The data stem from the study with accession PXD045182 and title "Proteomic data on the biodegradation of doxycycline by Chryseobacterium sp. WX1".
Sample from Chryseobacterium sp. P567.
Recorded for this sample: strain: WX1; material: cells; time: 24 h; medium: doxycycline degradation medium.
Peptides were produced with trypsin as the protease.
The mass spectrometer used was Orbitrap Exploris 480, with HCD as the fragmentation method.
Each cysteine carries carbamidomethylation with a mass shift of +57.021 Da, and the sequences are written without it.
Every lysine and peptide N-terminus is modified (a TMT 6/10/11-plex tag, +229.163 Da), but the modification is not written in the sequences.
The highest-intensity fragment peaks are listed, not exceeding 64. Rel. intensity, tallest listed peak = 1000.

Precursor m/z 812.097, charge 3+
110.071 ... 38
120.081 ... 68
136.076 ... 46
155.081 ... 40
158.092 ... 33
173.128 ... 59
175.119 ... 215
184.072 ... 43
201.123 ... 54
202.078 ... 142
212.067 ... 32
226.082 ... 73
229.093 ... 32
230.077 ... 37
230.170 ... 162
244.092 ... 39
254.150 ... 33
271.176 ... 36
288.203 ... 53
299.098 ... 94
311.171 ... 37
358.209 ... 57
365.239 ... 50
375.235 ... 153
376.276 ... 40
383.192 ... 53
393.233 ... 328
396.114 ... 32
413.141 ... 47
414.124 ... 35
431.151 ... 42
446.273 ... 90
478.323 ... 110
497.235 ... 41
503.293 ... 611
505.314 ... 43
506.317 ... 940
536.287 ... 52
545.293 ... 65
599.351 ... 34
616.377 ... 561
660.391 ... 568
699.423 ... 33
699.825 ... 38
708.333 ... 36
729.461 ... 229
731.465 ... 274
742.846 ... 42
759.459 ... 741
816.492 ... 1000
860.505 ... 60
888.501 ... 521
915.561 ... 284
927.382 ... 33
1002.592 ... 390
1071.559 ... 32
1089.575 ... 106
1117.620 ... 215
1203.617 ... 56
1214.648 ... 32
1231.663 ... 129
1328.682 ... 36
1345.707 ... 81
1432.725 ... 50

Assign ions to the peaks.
[(175.119, "y1 +R"), (288.203, "y2 +L"), (375.235, "y3 +S"), (446.273, "y4 +A"), (503.293, "y5 +G"), (616.377, "y6 +I"), (729.461, "y7 +I"), (816.492, "y8 +S"), (915.561, "y9 +V"), (1002.592, "y10 +S"), (1117.620, "y11 +D"), (1231.663, "y12 +N"), (1345.707, "y13 +N"), (1432.725, "y14 +S"), (393.233, "b1 +Y"), (506.317, "b2 +L"), (660.391, "b4 +PG"), (759.459, "b5 +V"), (888.501, "b6 +E"), (1089.575, "b8 +NS"), (1203.617, "b9 +N"), (158.092, "y1-NH3"), (271.176, "y2-NH3"), (358.209, "y3-NH3"), (599.351, "y6-NH3"), (1328.682, "y13-NH3"), (1071.559, "b8-H2O"), (478.323, "a2"), (731.465, "a5"), (860.505, "a6"), (155.081, "int PG"), (173.128, "int SI-CO"), (201.123, "int SI"), (226.082, "int EN-H2O"), (229.093, "int NN"), (230.077, "int ND"), (244.092, "int EN"), (254.150, "int PGV"), (383.192, "int PGVE"), (431.151, "int SNND"), (497.235, "int PGVEN"), (136.076, "imm(Y)"), (230.170, "tag ion")]

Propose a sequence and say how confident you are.
1. YLPGVENSNNDSVSIIGASLR 0.99